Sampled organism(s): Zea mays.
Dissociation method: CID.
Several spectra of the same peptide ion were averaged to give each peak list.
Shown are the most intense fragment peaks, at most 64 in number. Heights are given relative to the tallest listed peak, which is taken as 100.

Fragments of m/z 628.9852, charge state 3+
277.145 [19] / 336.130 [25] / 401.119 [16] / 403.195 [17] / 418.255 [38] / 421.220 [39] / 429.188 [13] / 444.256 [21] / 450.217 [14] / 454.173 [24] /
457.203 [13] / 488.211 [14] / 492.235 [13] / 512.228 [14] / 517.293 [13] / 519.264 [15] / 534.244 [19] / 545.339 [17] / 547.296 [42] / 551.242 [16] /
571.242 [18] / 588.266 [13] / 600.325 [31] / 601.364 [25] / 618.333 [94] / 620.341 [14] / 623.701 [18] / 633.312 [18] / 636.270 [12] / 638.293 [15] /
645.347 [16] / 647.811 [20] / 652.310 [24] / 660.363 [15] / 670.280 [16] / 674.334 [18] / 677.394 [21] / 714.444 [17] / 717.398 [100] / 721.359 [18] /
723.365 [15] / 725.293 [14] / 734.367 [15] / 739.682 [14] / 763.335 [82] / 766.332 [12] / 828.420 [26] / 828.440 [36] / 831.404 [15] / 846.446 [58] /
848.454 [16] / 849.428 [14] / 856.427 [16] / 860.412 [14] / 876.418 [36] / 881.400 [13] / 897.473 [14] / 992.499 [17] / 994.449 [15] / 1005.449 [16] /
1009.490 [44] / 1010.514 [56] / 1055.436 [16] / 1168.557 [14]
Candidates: {"FGMLADQIYEVAETLGK": "99%"}
Molecular formula: C85H133N19O27S
Calculated mass: 1883.9339 Da
Matched intensity: 45%
Cleavages seen: 8 of 16
Order taken from the database: F1-M3, L4-Q7, T14-K17
Annotation:
m/z 277.145: internal-IY
m/z 336.130: b3
m/z 418.255: y4
m/z 429.188: internal-EVAE
m/z 534.244: internal-QIYE
m/z 547.296: y5
m/z 600.325: y6-H2O
m/z 618.333: y6
m/z 674.334: y12-H2O²⁺
m/z 717.398: y7
m/z 763.335: b7
m/z 828.440: y8-H2O
m/z 846.446: y8
m/z 860.412: y16-H2O²⁺
m/z 876.418: b8
m/z 992.499: y9-NH3
m/z 1009.490: y9